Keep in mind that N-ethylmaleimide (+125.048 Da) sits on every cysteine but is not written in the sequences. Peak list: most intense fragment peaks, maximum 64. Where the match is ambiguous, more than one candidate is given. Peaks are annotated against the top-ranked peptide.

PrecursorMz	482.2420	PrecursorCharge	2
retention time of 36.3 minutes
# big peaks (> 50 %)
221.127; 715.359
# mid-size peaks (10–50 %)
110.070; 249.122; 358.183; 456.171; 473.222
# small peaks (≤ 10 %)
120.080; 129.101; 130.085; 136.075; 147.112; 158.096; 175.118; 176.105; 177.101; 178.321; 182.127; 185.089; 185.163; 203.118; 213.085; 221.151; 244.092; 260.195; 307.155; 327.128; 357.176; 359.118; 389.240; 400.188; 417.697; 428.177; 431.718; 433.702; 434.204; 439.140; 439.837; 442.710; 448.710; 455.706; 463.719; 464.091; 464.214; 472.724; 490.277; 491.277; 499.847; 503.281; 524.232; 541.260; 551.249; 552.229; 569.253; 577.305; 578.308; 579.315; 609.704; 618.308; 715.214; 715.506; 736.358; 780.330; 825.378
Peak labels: 147.112 [y1 +K] | 260.195 [y2 +I] | 389.240 [y3 +E] | 503.281 [y4 +N] | 618.308 [y5 +D] | 715.359 [y6 +P] | 358.183 [y6++] | 431.718 [y7++ +F] | 249.122 [b2 +TF] | 129.101 [y1-H2O] | 130.085 [y1-NH3] | 221.127 [a2] | 213.085 [internal PD] | 244.092 [internal NE] | 327.128 [internal PDN] | 357.176 [internal NEI] | 359.118 [internal DNE] | 456.171 [internal PDNE] | 569.253 [internal PDNEI] | 120.080 [imm. F]
Candidates, best first: {"TFPDNEIK": 0.99}
Molecular formula: C43H66N10O15
Calculated mass: 962.4709 Da
Share of listed intensity explained: 70%
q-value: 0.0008
Measured neutral mass: 962.469 Da
Order not fixed by the main ion series: none

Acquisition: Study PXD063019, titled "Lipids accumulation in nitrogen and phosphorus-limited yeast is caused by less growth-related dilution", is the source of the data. The study covers Yarrowia lipolytica and Rhodotorula toruloides. Recorded for this sample: strain: IFO0880; material: cells; method: label-free data-dependent acquisition, Orbitrap Fusion Lumos. Enzyme: trypsin. The spectra were recorded with HCD fragmentation.